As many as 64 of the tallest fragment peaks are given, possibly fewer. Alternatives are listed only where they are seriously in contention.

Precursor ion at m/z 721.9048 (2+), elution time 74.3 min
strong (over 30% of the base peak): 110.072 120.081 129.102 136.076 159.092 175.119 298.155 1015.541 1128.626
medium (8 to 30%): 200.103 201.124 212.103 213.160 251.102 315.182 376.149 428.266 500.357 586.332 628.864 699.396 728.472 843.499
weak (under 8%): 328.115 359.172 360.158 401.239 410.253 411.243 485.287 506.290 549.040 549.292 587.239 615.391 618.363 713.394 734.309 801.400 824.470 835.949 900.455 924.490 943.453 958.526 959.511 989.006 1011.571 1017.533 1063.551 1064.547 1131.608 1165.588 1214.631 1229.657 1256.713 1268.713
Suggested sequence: WKLGDDIDLIVR
Match probability: 0.99
Calculated mass: 1441.7929 Da | Bonds covered: 8 of 11 | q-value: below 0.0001 | Protein match: Eukaryotic translation initiation factor 3 subunit D (Eif3d, O70194) | Protein positions: 363-374 | Observed mass: 1441.795 Da
Marked peaks:
imm W 159.092
y1 175.119
internal IV 213.160
b2-NH3 298.155
b2 315.182
b3-H2O 410.253
b3-NH3 411.243
b3 428.266
b4 485.287
y4 500.357
y11^2 628.864
p-NH3^2 713.394
y6 728.472
y7 843.499
b8 943.453
y8 958.526
y9 1015.541
y10 1128.626
y11 1256.713

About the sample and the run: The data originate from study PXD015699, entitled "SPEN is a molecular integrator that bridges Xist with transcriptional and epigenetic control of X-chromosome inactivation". Source organism: Mus musculus. Experimental condition: material: nuclear extract; extract: GFP-trap immunoprecipitate. Proteolysis: trypsin. Spectra from Q Exactive HF-X, fragmentation method HCD.